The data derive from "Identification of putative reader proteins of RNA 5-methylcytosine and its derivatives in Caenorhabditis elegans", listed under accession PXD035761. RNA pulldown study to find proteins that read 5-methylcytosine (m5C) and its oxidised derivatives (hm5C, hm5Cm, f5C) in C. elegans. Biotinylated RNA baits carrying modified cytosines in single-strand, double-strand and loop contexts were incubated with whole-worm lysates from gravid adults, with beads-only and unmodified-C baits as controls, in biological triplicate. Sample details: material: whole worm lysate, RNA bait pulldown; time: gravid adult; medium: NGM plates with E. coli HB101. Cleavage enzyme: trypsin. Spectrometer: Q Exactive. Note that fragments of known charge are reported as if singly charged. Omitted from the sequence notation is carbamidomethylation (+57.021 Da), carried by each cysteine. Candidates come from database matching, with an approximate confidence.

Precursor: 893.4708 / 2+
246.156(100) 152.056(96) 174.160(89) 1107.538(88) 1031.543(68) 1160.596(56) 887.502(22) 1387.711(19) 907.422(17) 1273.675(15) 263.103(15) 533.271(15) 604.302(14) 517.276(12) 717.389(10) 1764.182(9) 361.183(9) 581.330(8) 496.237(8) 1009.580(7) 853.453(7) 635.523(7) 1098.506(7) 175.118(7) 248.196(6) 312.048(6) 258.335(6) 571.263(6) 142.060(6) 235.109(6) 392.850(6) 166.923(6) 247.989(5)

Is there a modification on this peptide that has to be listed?
Yes, it has deamidation on Q7.

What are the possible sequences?
IGVENLQ[Deamidated]GSGLIAGETAR [99%]

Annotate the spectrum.
- y1, 175.118
- y2, 246.156
- b5-NH3, 496.237
- y5, 533.271
- y6, 604.302
- y7, 717.389
- y9, 887.502
- y11, 1031.543
- y12, 1160.596
- y13, 1273.675
- y14, 1387.711

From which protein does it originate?
Acetyl-CoA carboxylase (pod-2, H2L0M0), residues 1658 to 1675.